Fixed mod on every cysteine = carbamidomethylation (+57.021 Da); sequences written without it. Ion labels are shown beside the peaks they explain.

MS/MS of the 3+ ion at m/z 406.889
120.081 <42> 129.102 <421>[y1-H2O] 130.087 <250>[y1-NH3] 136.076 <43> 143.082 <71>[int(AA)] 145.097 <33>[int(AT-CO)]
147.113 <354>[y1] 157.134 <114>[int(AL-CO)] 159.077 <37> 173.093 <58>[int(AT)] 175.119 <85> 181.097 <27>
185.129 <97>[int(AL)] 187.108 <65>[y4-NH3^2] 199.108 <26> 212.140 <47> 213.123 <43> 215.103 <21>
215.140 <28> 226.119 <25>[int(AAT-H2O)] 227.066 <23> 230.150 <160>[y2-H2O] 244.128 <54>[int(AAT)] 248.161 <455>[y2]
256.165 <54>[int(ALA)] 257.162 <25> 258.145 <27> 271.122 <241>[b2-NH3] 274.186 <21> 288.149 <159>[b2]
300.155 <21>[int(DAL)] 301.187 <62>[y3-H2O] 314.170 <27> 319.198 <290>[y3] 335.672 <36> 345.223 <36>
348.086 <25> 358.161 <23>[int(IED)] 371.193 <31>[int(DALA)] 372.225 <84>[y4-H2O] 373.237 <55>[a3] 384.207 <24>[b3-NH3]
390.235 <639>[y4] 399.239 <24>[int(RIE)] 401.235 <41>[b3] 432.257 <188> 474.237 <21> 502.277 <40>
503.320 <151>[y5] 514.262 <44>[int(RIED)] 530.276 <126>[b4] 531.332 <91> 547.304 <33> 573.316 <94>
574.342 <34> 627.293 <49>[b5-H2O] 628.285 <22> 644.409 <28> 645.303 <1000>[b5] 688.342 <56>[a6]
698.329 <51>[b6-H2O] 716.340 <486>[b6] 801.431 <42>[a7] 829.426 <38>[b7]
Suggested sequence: MRIEDALAATK [99%]
Mods: none
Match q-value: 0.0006
Observed mass: 1217.645 Da
Order taken from the database: M1-R2

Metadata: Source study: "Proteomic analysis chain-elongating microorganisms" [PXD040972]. The sample: organism: Clostridium kluyveri-dominated enrichment culture; material: cell pellet; medium: mineral medium. Digestion enzyme: trypsin. MS/MS on Q Exactive, fragmentation by HCD.